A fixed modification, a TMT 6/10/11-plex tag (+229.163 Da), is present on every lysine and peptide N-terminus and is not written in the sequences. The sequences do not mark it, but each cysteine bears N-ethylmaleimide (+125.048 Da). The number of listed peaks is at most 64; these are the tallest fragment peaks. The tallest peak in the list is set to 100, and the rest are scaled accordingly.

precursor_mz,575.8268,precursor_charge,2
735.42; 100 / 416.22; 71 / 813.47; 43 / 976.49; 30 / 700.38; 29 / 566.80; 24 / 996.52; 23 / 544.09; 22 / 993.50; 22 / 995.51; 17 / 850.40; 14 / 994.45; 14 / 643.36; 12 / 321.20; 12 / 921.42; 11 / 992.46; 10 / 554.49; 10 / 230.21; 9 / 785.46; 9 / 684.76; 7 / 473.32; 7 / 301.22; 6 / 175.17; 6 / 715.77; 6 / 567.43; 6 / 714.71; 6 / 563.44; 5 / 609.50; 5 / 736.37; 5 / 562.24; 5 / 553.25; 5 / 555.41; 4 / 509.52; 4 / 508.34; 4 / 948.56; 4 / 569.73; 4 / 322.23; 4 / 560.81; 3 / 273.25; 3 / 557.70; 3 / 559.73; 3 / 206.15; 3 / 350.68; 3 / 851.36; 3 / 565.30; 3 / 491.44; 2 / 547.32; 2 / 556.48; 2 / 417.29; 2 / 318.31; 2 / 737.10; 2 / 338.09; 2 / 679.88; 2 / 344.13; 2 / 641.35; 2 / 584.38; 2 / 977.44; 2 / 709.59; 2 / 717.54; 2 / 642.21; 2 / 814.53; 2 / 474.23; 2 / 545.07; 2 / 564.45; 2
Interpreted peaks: 175.17: y1+, 338.09: y2+, 508.34: y4+, 735.42: y7+, 850.40: y8+, 301.22: b1+, 416.22: b2+, 473.32: b3+, 643.36: b5+, 700.38: b6+, 813.47: b7+, 976.49: b8+, 321.20: y2-NH3+, 562.24: y5-NH3+, 273.25: a1+, 785.46: a7+, 948.56: a8+, 566.80: prec-H2O++, 417.29: b2+ 13C, 474.23: b3+ 13C, 736.37: y7+ 13C, 814.53: b7+ 13C, 851.36: y8+ 13C, 977.44: b8+ 13C
Potential peptides:
  ADGVAGLYR	0.99
Modified residues: only the fixed ones; Calculated monoisotopic mass: 1149.6345 Da; Matched intensity: 62%; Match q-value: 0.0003; Residues whose order the peaks leave open: V4-A5

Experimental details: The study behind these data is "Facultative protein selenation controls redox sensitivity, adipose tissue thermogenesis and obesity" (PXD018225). This sample is of Mus musculus origin. Digestion was done with trypsin. Spectra from LTQ Orbitrap Velos, fragmentation method CID. MS2 resolution: low (0.5 m/z tolerance).